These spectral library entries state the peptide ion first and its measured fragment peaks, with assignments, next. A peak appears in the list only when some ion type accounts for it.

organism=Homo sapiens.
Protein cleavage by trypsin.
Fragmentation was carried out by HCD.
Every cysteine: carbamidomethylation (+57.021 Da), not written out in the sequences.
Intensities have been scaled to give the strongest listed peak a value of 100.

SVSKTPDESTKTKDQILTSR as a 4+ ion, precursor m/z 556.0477
102.0557 7 immonium E
159.1131 100 a_2+
169.0977 4 b_2-H2O+
171.1131 4 int(TP-CO)
175.1192 13 y_1+
187.1081 16 b_2+
198.1239 7 int(SK-H2O)
199.1086 7 int(TP)
213.0877 11 int(PD)
216.1347 36 int(SK)
230.1505 8 int(KT)
299.1715 5 int(SKT-H2O)
317.1822 10 int(SKT)
342.1291 6 int(PDE)
363.1982 19 y_3+
476.2830 31 y_4+
573.6354 6 y_15+++
589.3675 8 y_5+
658.3081 4 int(PDESTK)
689.3878 4 y_12++
700.3997 5 y_6-NH3+
717.4219 12 y_6+
753.9077 5 y_13++
832.4467 12 y_7+
859.9481 20 y_15++
910.4760 7 y_16++
960.5501 8 y_8+
1061.5973 11 y_9+
Match confidence: 99%

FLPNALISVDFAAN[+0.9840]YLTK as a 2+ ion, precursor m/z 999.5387
120.0815 19 immonium F
129.1029 23 y_1-H2O+
136.0762 14 immonium Y
147.1134 13 y_1+
212.1038 49 int(PN)
233.1656 20 a_2+
248.1615 18 y_2+
261.1602 8 b_2+
283.1411 100 int(PNA)
361.2457 16 y_3+
396.2256 71 int(LPNA)
509.3102 27 int(PNALI)
524.3099 62 y_4+
526.2647 10 b_5-NH3+
543.2957 16 b_5+
639.3391 40 y_5+
656.3809 18 b_6+
710.3754 22 y_6+
781.4138 12 y_7+
928.4803 18 y_8+
1043.5081 29 y_9+
1142.5737 16 y_10+
1229.6110 73 y_11+
1342.6949 39 y_12+
1455.7792 12 y_13+
Match confidence: 99%

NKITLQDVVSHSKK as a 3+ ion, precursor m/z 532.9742
101.0714 11 immonium Q
110.0717 26 immonium H
129.1024 100 y_1-H2O+
130.0864 11 y_1-NH3+
147.1129 13 y_1+
226.1185 11 b_2-NH3+
243.1472 5 b_2+
356.2285 5 b_3+
586.3315 13 y_5+
685.4032 8 y_6+
813.4515 5 b_7+
899.5001 5 y_8+
Match confidence: 99%